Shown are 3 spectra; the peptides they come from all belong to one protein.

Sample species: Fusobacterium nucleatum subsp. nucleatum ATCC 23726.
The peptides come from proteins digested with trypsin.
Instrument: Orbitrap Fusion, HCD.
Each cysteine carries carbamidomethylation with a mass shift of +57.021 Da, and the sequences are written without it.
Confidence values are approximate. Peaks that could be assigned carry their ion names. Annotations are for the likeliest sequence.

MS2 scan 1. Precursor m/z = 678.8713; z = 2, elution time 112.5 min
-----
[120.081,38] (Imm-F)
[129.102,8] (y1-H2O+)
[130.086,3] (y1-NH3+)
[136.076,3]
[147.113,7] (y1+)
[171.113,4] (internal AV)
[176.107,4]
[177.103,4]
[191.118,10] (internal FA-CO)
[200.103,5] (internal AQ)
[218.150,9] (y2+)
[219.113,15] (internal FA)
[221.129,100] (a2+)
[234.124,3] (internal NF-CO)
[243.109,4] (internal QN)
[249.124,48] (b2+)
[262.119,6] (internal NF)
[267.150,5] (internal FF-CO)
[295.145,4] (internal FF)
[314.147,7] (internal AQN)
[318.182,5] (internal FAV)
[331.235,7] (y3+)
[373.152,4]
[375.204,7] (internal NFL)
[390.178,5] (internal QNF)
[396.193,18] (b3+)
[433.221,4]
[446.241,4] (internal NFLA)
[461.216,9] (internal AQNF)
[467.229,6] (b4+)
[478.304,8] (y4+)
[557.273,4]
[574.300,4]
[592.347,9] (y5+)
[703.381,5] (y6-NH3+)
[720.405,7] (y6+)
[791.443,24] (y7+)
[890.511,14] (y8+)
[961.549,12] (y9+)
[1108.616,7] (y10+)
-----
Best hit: TFFAVAQNFLAK [confident, 99%]

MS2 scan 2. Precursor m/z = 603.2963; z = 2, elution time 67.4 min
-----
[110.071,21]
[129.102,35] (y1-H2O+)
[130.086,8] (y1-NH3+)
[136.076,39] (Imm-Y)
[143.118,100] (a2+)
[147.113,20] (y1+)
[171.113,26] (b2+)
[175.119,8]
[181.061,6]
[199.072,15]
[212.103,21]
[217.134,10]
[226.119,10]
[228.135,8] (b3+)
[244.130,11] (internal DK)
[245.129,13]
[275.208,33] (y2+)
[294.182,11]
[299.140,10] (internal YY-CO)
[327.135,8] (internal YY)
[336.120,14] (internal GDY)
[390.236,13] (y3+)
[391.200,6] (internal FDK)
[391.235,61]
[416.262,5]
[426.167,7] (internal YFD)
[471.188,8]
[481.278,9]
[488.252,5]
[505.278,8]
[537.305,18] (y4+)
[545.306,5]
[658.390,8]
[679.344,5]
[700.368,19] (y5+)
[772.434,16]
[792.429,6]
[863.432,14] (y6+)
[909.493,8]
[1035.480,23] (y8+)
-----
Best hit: GLGDYYFDKK [confident, 99%]

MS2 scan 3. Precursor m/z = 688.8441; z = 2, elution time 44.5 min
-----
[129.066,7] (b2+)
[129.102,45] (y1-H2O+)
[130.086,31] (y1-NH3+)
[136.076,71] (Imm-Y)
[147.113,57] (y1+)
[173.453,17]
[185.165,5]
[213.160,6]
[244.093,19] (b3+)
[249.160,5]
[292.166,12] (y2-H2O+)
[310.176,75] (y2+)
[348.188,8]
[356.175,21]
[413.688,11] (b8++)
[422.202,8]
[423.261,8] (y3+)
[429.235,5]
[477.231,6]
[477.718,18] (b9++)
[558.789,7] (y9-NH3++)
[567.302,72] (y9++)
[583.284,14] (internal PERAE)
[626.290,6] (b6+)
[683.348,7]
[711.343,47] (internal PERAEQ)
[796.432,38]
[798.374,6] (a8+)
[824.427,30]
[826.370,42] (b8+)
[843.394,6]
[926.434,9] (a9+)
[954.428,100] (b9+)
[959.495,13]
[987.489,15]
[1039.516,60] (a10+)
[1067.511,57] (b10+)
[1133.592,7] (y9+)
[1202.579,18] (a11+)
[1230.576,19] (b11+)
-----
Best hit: AGDPERAEQIYK [confident, 99%]

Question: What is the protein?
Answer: Tetratricopeptide repeat protein (HMPREF0397_1026, D5RCU1).

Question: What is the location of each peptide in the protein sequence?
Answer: TFFAVAQNFLAK (129-140), AGDPERAEQIYK (454-465), GLGDYYFDKK (793-802).

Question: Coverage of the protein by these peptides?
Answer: They account for 34 of the protein's 936 residues (4%).